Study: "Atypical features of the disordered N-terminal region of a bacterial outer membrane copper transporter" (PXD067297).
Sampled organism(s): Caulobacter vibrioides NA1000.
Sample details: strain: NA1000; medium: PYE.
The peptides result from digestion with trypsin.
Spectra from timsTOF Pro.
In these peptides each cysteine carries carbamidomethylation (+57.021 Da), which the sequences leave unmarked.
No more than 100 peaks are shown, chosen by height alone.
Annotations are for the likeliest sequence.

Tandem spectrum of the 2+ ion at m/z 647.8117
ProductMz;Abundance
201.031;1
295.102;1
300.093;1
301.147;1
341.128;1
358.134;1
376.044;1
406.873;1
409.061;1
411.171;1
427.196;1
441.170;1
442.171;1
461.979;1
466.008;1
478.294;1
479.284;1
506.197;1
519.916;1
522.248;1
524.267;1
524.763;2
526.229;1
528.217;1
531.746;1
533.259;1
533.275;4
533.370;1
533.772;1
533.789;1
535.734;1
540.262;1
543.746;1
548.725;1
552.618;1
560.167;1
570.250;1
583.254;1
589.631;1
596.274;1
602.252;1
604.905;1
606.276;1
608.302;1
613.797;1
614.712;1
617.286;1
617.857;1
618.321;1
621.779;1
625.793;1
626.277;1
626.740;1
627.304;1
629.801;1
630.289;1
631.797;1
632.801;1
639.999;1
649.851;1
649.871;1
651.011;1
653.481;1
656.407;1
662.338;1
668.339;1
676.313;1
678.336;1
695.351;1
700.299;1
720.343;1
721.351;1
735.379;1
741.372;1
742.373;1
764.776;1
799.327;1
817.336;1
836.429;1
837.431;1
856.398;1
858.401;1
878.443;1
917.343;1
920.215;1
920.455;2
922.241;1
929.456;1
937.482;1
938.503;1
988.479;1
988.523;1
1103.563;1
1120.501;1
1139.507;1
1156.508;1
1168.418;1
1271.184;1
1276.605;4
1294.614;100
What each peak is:
b3	358.134
b4-H2O	441.170
y3	478.294
y9-H2O 2+	524.267
y9-NH3 2+	524.763
y9 2+	533.275
y9 2+ iso1	533.772
y5-H2O	662.338
y6-NH3	720.343
b8-H2O	799.327
b8	817.336
y7	836.429
y7 iso1	837.431
y8-NH3	920.455
y8	937.482
b10	1120.501
p	1294.614
Suggested sequence: NDQTVGSDFRR, probability 60%